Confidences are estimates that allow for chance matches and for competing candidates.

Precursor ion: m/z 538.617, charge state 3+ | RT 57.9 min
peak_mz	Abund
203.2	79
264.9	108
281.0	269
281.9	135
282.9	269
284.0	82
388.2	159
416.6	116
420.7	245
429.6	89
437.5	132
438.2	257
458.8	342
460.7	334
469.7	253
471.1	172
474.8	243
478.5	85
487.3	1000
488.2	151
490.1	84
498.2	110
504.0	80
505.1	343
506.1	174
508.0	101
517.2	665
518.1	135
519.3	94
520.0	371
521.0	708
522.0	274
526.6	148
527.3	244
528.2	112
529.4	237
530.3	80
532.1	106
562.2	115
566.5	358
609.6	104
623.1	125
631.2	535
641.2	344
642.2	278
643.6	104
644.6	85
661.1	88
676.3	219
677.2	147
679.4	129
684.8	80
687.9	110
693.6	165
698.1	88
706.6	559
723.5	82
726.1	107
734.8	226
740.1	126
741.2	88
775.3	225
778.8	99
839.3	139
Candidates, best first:
1. DSPLDVIVVNDSGGVK | 0.90
Modifications: none
Elemental formula: C69H116N18O26
Monoisotopic mass: 1612.8308 Da
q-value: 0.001
Precursor neutral mass: 1612.829 Da
Peak identities: 562.2 y6; 676.3 y7; 775.3 y8; 388.2 y8^2+; 706.6 y14^2+; 203.2 b2; 839.3 b8; 469.7 b9^2+; 684.8 b14^2+; 460.7 b9-H2O^2+

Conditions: The proteins were cleaved with trypsin. Acquired with CID fragmentation. Fragments were measured at unit resolution, so match them within 0.5 m/z.